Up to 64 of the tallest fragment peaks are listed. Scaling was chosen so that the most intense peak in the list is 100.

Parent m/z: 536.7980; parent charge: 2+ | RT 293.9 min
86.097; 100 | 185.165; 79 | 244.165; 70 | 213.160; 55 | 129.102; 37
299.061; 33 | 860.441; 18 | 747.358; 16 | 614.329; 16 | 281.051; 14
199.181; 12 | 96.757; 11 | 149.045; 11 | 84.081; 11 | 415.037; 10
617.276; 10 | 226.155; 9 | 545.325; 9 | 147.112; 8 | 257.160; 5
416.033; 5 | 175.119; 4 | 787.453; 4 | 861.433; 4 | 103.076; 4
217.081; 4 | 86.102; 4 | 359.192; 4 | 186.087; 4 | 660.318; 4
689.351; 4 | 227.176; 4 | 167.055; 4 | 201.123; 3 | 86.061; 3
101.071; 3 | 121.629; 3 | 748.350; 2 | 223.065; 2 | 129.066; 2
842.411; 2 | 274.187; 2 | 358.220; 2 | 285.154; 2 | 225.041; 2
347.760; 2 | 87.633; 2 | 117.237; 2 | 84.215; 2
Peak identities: 147.112 -> y1 +K, 244.165 -> y2 +P, 359.192 -> y3 +D, 660.318 -> y6 +DSV, 747.358 -> y7 +S, 860.441 -> y8 +I, 213.160 -> b2 +VL, 129.102 -> y1-H2O, 226.155 -> y2-H2O, 185.165 -> a2, 199.181 -> int. LI-CO, 201.123 -> int. IS, 227.176 -> int. LI, 84.081 -> immonium K-NH3, 86.097 -> immonium L/I
Top candidate: VLISDSVDPK
ID confidence: 99%
PTMs: none
Elemental formula: C47H81N11O17
Calculated monoisotopic mass: 1071.5812 Da
Share of listed intensity explained: 69%
Bond coverage: 6 of 9
Protein: D-3-phosphoglycerate dehydrogenase (TRIADDRAFT_37449, B3RTC6)
Residues: 7-16

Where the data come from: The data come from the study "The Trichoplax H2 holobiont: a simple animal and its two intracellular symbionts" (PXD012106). Organism: Trichoplax sp. H2. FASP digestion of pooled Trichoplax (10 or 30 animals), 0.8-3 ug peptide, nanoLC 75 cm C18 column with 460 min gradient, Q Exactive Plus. Enzyme used for proteolysis: trypsin. Fragment ions were generated by HCD.